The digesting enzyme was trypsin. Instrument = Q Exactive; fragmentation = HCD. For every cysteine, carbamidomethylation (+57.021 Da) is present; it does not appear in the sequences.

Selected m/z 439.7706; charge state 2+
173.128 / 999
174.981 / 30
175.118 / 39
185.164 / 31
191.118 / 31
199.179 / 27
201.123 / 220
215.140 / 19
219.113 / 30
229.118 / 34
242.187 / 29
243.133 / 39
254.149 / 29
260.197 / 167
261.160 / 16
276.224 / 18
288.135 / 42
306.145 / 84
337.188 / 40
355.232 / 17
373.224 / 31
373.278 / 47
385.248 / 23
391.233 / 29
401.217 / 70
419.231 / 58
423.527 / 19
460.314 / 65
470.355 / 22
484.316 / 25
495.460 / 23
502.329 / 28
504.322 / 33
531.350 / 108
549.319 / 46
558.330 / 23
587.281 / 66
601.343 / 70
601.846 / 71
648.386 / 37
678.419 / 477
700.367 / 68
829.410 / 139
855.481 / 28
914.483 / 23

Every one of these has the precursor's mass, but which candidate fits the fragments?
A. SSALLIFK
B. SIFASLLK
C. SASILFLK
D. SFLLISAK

B, SIFASLLK. Matched ions (b and y): 0 for A, 7 for B, 1 for C and 1 for D.

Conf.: 99%
Peak labels: 260.20 y2 | 373.28 y3 | 460.31 y4 | 531.35 y5 | 678.42 y6 | 201.12 b2 | 419.23 b4 | 242.19 y2-H2O | 401.22 b4-H2O | 173.13 a2 | 391.23 a4 | 191.12 int. FA-CO | 219.11 int. FA | 261.16 int. IF | 288.14 int. FAS-H2O | 306.15 int. FAS | 385.25 int. ASLL